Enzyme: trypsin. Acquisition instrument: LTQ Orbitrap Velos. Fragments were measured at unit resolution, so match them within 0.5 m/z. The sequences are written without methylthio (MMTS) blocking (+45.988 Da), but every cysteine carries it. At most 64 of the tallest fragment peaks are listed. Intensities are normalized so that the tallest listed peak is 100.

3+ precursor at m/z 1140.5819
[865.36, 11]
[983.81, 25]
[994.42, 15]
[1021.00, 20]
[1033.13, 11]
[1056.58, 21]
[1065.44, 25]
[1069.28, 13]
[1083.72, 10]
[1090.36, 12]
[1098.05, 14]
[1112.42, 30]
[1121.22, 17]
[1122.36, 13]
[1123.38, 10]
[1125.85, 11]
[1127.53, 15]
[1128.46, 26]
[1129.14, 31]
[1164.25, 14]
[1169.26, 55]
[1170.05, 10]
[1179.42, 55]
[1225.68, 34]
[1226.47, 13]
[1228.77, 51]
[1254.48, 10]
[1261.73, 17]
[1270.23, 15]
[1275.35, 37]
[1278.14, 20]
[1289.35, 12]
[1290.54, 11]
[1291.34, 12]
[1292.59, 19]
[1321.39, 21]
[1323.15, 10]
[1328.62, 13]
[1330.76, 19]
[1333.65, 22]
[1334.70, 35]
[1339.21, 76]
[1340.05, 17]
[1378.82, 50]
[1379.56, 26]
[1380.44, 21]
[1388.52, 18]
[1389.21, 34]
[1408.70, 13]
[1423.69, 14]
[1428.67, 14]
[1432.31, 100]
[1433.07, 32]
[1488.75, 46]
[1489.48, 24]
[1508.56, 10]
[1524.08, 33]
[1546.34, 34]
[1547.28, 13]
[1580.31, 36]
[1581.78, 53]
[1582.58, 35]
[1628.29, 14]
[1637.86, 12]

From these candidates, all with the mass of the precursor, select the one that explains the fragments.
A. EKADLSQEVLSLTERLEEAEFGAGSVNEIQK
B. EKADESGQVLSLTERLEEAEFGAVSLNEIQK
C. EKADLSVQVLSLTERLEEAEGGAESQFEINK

C

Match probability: 99%
Fragment matches: 1432.31: y26²⁺, 1339.21: y24²⁺, 1169.26: y21²⁺, 1179.42: y11, 1581.78: y29²⁺, 1488.75: y27²⁺, 1275.35: y23²⁺, 1580.31: b29²⁺, 1225.68: y22²⁺, 1546.34: y28²⁺, 1524.08: b28²⁺, 1379.56: y13, 1065.44: y9, 1056.58: b19²⁺, 1380.44: y13 isotope, 1278.14: b24²⁺, 1021.00: b18²⁺, 1388.52: y25²⁺, 1121.22: b20²⁺, 994.42: y8, 1069.28: y19²⁺, 1125.85: y20²⁺, 865.36: y7, 1508.56: y14, 1083.72: b10